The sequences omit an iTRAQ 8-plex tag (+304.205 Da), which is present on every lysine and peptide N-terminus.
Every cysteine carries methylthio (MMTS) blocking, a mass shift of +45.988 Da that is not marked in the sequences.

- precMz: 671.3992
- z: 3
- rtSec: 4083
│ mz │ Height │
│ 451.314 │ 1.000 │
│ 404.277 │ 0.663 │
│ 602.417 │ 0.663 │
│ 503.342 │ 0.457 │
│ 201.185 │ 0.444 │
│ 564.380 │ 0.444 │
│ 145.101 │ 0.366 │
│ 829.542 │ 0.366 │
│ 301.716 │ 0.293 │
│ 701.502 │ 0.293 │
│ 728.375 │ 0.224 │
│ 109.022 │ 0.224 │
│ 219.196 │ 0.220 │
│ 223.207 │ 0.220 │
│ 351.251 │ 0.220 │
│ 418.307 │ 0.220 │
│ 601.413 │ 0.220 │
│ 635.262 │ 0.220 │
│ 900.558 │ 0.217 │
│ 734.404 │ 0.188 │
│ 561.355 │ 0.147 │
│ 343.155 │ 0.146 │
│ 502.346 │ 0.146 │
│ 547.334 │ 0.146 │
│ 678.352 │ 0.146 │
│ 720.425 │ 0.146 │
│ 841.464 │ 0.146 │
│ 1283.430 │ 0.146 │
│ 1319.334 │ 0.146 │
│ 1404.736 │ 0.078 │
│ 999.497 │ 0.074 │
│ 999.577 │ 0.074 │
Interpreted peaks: 404.28 b1 | 451.31 y1 | 503.34 b2 | 602.42 b3 | 728.38 y3 | 829.54 b5 | 841.46 y4
Rank 1: VVVVQAISALCQK (confidence 99%)
PTMs: only the fixed ones
Calculated mass: 2011.1783 Da
Mass error: -1.3 ppm

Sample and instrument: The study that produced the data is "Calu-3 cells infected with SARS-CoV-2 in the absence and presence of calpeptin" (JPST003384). Biological source: Homo sapiens. The protease used was trypsin. MS instrument: TripleTOF 5600.